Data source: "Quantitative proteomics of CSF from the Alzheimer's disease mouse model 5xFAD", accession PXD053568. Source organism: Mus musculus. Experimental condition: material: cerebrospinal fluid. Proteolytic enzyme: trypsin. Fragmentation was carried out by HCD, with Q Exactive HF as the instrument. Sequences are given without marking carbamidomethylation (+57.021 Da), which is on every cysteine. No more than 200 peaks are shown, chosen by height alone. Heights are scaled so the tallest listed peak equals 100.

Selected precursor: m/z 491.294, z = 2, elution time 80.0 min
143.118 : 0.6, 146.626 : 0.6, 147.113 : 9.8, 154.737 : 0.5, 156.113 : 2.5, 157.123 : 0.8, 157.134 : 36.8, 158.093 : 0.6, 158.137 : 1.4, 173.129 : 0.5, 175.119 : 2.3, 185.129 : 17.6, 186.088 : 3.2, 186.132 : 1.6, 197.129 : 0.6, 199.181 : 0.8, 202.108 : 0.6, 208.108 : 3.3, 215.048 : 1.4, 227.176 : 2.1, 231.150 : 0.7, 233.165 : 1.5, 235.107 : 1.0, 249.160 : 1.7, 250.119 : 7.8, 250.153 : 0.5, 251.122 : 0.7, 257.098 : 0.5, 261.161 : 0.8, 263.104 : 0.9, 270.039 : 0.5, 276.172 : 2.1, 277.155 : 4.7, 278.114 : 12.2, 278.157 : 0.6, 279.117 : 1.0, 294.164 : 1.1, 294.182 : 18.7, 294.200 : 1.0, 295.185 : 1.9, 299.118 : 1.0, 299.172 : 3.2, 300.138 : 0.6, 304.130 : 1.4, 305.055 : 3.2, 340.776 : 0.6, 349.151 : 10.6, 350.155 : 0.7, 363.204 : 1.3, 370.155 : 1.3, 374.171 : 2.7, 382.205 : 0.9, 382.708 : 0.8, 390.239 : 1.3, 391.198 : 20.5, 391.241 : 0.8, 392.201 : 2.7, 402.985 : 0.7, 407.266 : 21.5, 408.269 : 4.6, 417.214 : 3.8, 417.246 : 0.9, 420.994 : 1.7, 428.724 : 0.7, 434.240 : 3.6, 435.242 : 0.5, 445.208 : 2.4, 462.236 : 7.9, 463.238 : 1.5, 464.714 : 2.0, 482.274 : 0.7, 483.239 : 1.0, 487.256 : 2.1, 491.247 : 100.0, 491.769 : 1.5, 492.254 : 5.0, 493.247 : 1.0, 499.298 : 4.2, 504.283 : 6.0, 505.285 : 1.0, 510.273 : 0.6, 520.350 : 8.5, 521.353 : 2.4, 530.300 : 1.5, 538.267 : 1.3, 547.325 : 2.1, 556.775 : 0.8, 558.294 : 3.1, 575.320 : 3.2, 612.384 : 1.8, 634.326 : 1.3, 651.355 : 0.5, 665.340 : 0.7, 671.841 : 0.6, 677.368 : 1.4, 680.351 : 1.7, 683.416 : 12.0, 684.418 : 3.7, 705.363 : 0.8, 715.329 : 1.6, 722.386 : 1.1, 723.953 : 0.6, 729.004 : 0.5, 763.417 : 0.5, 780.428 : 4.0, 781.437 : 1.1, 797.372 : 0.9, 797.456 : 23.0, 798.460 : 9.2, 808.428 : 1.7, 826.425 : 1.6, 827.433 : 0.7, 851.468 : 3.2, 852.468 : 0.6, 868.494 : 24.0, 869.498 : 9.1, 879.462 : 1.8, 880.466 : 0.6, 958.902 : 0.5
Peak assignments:
| m/z | ion |
|---|---|
| 147.113 | y1+ |
| 294.182 | y2+ |
| 407.266 | y3+ |
| 520.350 | y4+ |
| 683.416 | y5+ |
| 797.456 | y6+ |
| 868.494 | y7+ |
| 185.129 | b2+ |
| 299.172 | b3+ |
| 462.236 | b4+ |
| 575.320 | b5+ |
| 276.172 | y2-H2O+ |
| 277.155 | y2-NH3+ |
| 390.239 | y3-NH3+ |
| 780.428 | y6-NH3+ |
| 851.468 | y7-NH3+ |
| 445.208 | b4-NH3+ |
| 558.294 | b5-NH3+ |
| 157.134 | a2+ |
| 434.240 | a4+ |
| 547.325 | a5+ |
| 158.093 | int. AN-CO |
| 186.088 | int. AN |
| 199.181 | int. IL-CO |
| 227.176 | int. IL |
| 233.165 | int. LF-CO |
| 250.119 | int. NY-CO |
| 261.161 | int. LF |
| 278.114 | int. NY |
| 349.151 | int. ANY |
| 391.198 | int. NYI |
| 504.283 | int. NYIL |
| 158.137 | a2+ iso1 |
| 186.132 | b2+ iso1 |
| 251.122 | int. NY-CO iso1 |
| 278.157 | y2-NH3+ iso1 |
| 279.117 | int. NY iso1 |
| 295.185 | y2+ iso1 |
| 350.155 | int. ANY iso1 |
| 392.201 | int. NYI iso1 |
| 408.269 | y3+ iso1 |
| 435.242 | a4+ iso1 |
| 463.238 | b4+ iso1 |
| 505.285 | int. NYIL iso1 |
| 521.353 | y4+ iso1 |
| 684.418 | y5+ iso1 |
| 781.437 | y6-NH3+ iso1 |
| 798.460 | y6+ iso1 |
| 852.468 | y7-NH3+ iso1 |
| 869.498 | y7+ iso1 |
Possible peptides: {"LANYILFK": 0.99}
Modified residues: none
Formula: C49H76N10O11
Matched intensity: 63%
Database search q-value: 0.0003
Measured neutral mass: 980.573 Da
Cleavage: one end was not made by the enzyme
Order taken from the database: none